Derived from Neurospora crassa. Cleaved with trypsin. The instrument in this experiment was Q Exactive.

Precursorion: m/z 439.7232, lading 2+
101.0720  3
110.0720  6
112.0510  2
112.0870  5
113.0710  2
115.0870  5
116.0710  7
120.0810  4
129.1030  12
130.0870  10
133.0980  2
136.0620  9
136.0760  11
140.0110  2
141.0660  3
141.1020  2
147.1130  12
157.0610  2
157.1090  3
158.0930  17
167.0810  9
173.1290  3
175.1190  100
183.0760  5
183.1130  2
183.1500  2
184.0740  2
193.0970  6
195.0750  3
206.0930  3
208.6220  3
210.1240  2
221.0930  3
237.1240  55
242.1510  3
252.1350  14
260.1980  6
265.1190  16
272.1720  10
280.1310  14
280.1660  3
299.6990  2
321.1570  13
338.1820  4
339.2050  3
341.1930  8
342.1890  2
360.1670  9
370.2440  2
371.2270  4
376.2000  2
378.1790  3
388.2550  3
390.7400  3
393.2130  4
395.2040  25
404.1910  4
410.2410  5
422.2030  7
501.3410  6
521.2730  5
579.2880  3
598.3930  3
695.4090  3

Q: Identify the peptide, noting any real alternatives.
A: (ac)-AS(ph)PLQLK (99%)

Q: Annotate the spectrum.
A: y1 = 147.1130, y2 = 260.1980, y3 = 388.2550, y4 = 501.3410, y5 = 598.3930, y5 2+ = 299.6990, y1-H2O = 129.1030, y1-NH3 = 130.0870, y3-H2O = 370.2440, y3-NH3 = 371.2270, b2-H3PO4 = 183.0760, b3-H3PO4 = 280.1310, b4-H3PO4 = 393.2130, b5-H3PO4 = 521.2730, parent-H3PO4 2+ = 390.7400, imm(Q) = 101.0720

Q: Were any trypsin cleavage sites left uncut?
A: None.

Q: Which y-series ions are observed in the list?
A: y1, y2, y3, y4 and y5.

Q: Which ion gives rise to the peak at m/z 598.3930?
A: The peak at m/z 598.3930 is the ion y5, which here means the last 5 residues (PLQLK), charge 1+.

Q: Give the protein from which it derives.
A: Prefoldin subunit 6 (NCU06941, Q7S0H5), residues 2 to 8.